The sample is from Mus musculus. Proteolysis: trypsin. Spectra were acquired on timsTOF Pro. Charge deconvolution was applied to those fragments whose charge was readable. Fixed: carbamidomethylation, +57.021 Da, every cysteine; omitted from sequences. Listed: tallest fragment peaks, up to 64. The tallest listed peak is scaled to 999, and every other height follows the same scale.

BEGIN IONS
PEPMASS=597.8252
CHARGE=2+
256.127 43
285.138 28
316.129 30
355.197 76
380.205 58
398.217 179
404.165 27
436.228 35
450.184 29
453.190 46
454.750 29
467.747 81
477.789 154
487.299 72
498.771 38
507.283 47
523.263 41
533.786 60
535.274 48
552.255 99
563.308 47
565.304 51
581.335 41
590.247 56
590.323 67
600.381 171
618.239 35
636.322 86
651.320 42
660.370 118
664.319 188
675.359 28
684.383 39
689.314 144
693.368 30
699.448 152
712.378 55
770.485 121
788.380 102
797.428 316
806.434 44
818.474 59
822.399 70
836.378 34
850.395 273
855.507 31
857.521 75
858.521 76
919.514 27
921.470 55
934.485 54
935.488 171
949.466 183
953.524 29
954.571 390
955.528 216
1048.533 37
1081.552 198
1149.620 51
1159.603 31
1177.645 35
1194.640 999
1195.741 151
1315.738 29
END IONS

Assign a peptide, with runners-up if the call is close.
1. LFHHEWVVK - high

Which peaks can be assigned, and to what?
380.205 b3-H2O
398.217 b3
404.165 internal HHE
453.190 internal HEW
467.747 y7++
507.283 a4
535.274 b4
552.255 internal HEWV
590.247 internal HHEW
636.322 a5
660.370 y5
664.319 b5
797.428 y6
822.399 a6
850.395 b6
921.470 a7
934.485 y7
949.466 b7
1048.533 b8
1081.552 y8
1194.640 p

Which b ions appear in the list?
b3, b4, b5, b6, b7 and b8.

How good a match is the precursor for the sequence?
Compared with the calculated m/z (597.8246), the error amounts to +1.1 ppm.